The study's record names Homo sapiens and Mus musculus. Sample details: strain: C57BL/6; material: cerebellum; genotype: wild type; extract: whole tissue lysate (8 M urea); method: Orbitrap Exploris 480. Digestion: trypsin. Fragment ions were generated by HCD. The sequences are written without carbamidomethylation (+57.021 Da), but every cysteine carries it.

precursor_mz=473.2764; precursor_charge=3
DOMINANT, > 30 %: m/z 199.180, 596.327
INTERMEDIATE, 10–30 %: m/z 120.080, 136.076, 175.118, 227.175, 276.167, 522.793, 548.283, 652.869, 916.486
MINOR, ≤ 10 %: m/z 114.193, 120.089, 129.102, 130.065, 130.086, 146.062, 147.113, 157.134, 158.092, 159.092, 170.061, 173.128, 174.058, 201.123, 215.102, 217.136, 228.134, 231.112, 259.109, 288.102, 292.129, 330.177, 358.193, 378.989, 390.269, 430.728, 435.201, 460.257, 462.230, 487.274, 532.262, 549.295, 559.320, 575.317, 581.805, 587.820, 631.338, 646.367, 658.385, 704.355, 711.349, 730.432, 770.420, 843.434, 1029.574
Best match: LLFALRELGETR
P(correct): 99%
Modifications: none
Monoisotopic mass: 1416.8089 Da
Error: -1.1 ppm
Matched intensity: 58%
Backbone bonds with an ion: 10 of 11
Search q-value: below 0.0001
Protein match: Nucleoprotein TPR (Tpr, F6ZDS4)
Location: 627-638
Taxon: Mus musculus
Measured neutral mass: 1416.807 Da
Order not shown by the fragments: G9-E10
Annotation: y1 +R = 175.118 | y2 +T = 276.167 | y4 +GE = 462.230 | y5 +L = 575.317 | y6 +E = 704.355 | y7++ +R = 430.728 | y8++ +L = 487.274 | y9++ +A = 522.793 | y10++ +F = 596.327 | y11++ +L = 652.869 | b2 +LL = 227.175 | y1-NH3 = 158.092 | y7-NH3 = 843.434 | a2 = 199.180 | Imm-F = 120.080